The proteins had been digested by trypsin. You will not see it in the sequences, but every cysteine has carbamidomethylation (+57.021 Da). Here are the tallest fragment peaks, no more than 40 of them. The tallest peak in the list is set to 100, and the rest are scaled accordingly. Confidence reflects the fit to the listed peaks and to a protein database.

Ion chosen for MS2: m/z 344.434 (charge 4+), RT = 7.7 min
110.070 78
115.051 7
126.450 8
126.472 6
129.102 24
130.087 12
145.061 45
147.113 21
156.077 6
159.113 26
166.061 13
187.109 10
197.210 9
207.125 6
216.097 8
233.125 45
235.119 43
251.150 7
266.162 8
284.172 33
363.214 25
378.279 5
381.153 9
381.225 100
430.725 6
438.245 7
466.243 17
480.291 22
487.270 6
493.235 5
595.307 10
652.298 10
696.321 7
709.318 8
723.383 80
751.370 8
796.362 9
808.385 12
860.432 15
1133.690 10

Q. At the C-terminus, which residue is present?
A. Lysine [K].

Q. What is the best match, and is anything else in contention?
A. VSGGTLHGADVPHK
ID confidence: secure, 99%

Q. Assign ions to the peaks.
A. y1 (147.113) | y2 (284.172) | y3 (381.225) | y4 (480.291) | y7 (723.383) | y8 (860.432) | y8 2+ (430.725) | y9 2+ (487.270) | b2 (187.109) | y1-H2O (129.102) | y1-NH3 (130.087) | y2-H2O (266.162) | y3-H2O (363.214) | a2 (159.113) | int GG (115.051) | int SG (145.061) | int PH-CO (207.125) | int GGT (216.097) | int PH (235.119) | int LH (251.150) | int HGAD (381.153) | Imm-H (110.070)

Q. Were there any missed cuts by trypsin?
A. Zero.